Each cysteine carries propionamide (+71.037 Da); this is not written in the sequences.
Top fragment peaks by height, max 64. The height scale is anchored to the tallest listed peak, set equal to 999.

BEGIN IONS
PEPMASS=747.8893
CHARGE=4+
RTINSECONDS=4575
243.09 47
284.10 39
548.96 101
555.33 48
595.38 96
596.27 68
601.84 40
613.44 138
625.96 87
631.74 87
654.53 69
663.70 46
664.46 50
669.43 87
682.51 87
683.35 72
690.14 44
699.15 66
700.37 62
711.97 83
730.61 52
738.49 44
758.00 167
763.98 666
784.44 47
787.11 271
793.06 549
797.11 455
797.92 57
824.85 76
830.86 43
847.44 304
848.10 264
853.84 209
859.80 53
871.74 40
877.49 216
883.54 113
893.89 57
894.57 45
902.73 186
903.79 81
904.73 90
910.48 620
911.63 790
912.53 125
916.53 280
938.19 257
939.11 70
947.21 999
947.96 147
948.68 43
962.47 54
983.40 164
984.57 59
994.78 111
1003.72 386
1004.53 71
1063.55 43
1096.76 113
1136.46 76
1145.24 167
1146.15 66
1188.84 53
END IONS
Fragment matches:
b2+ 243.09
b10++ 548.96
b6-H2O+ 595.38
b6+ 613.44
y17+++ 631.74
y11++ 654.53
y18+++ 669.43
b7-H2O+ 682.51
b13++ 699.15
y12++ 711.97
y20+++ 763.98
y21+++ 793.06
y14++ 797.11
y15++ 847.44
y24+++ 883.54
y16++ 911.63
y17-H2O++ 938.19
y17++ 947.21
y8+ 962.47
b9+ 983.40
b9+ 13C 984.57
y18++ 1003.72
y9+ 1063.55
y19++ or b10+ 1096.76
y20++ 1145.24
y21++ 1188.84
First choice: IEVASLSPWLAQTVADMLTEGFQEKPK, confident
Modifications: none
Molecular formula: C135H214N32O42S
Precursor mass error: -1.1 ppm
Measured neutral mass: 2987.528 Da
Stretches of unproven order: I1-E2, A4-L6, P8-W9, V14-A15, M17-L18, E20-K27

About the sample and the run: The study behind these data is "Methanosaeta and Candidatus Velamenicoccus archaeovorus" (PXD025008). Conditions of this sample: run type: fraction series; organism: Methanosaeta and Candidatus Velamenicoccus archaeovorus (enrichment culture); material: cells; medium: methanogenic medium with limonene as carbon source; fraction: gel slice 10. The protease used was trypsin. Spectra were recorded on LTQ Orbitrap Velos using CID fragmentation. Low-resolution MS/MS; allow 0.5 m/z on fragment masses.